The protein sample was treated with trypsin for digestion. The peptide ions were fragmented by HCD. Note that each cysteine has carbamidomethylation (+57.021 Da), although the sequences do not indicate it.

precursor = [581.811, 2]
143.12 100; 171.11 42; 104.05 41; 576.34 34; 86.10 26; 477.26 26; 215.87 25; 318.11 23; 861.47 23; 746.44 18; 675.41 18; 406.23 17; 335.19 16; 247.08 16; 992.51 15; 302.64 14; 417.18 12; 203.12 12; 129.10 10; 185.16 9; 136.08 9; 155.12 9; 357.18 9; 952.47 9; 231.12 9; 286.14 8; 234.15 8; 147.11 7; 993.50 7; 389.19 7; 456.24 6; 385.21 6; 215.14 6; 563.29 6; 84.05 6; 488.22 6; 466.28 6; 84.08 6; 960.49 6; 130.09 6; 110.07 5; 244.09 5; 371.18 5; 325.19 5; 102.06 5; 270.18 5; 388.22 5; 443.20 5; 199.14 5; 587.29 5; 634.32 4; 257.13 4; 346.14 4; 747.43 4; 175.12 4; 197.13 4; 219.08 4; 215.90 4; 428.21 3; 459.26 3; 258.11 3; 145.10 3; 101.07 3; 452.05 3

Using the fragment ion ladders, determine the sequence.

Precursor m/z 581.811 at 2+ works out to 1161.607 Da neutral mass.

Beginning at water plus a proton (19.018), read the y ions from the C-terminus:
y1 147.11: +128.09 = K
y2 234.15: +87.04 = S
y3 335.19: +101.04 = T
y4 406.23: +71.04 = A
y5 477.26: +71.03 = A
y6 576.34: +99.08 = V
y7 675.41: +99.07 = V
y8 746.44: +71.03 = A
y9 861.47: +115.03 = D
y10 992.51: +131.04 = M
MH+ exceeds the last y ion by 170.10, corresponding to possibly A + V, or G + L/I

The b ions, taken from the N-terminus, build up from a proton (1.007):
b2 171.11: +170.10 = possibly A + V, or G + L/I
b4 417.18: +246.07 = possibly D + M
b5 488.22: +71.04 = A
b6 587.29: +99.07 = V

Sequence with mass gaps: [gap 170.10]MDAVVAATSK.

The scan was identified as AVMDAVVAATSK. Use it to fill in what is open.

170.10 Da is AV, whose residues add up to 170.106.
Whole peptide: calculated 1161.606 Da, measured 1161.607.

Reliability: 99%
Annotation:
- imm. K-NH3, 84.08
- imm. M, 104.05
- y1-H2O, 129.10
- y1-NH3, 130.09
- a2, 143.12
- y1, 147.11
- b2, 171.11
- internal VV, 199.14
- internal VM-CO, 203.12
- internal MD-CO, 219.08
- internal VM, 231.12
- y2, 234.15
- internal MD, 247.08
- internal AVV, 270.18
- internal DAV, 286.14
- internal MDA, 318.11
- y3, 335.19
- internal VMD, 346.14
- internal DAVV, 385.21
- y4-H2O, 388.22
- a4, 389.19
- y4, 406.23
- b4, 417.18
- y5-H2O, 459.26
- y5, 477.26
- b5, 488.22
- y6, 576.34
- b6, 587.29
- y7, 675.41
- y8, 746.44
- y9, 861.47
- y10, 992.51